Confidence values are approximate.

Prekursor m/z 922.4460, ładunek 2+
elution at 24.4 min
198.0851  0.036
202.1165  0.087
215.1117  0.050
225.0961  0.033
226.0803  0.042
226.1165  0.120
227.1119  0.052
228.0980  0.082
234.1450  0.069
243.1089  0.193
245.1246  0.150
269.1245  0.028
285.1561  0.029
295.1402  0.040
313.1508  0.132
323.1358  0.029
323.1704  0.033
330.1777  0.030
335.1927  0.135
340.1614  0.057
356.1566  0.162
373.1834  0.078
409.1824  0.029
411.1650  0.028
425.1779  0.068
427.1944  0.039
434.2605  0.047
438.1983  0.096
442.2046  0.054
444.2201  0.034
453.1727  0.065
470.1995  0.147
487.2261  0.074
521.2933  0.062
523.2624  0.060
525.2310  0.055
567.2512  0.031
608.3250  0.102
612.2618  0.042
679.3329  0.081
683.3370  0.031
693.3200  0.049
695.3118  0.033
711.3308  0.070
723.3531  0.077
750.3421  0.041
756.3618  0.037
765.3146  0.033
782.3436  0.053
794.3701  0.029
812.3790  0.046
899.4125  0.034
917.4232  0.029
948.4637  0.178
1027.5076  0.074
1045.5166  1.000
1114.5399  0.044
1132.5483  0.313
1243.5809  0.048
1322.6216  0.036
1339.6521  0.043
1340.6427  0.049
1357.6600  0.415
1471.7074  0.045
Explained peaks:
internal-QN-CO	215.1117
internal-PQ	226.1165
b2-H2O	227.1119
b2-NH3	228.0980
y2	234.1450
internal-QN	243.1089
b2	245.1246
internal-PQS-H2O	295.1402
internal-PQS	313.1508
internal-PPQ	323.1704
y3	335.1927
internal-QNP	340.1614
b3-NH3	356.1566
b3	373.1834
internal-NPQS	427.1944
y4	434.2605
internal-PPQD	438.1983
b4-NH3	470.1995
b4	487.2261
y5	521.2933
y10 2+	523.2624
internal-PPQDS	525.2310
b5-NH3	567.2512
y6	608.3250
internal-PPQDSS	612.2618
y13 2+	679.3329
b6-NH3	695.3118
y7	723.3531
b7-NH3	782.3436
y9	948.4637
y10-H2O	1027.5076
y10	1045.5166
y11-H2O	1114.5399
y11	1132.5483
y12-NH3	1243.5809
y13-H2O	1339.6521
y13-NH3	1340.6427
y13	1357.6600
y14	1471.7074
ID: SR[Deamidated]QNPQSPPQDSSVTSK 0.99
Mods: citrullination on R2
Elemental formula: C74H122N24O31
Mass error: +3.6 ppm
Bonds covered: 12 of 16
Source protein: Protein deacetylase HDAC6 (HDAC6, Q9UBN7)
Residues: 16-32
Organism: Homo sapiens

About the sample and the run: The sample analysed here came from Homo sapiens. Recorded for this sample: clinical group: histologically normal; time: adult; material: retina; extract: basic reversed-phase peptide fractionation; method: basic reversed-phase fractionation, LTQ Orbitrap Elite; fraction: 10. Digest: trypsin. Spectra were acquired by HCD fragmentation.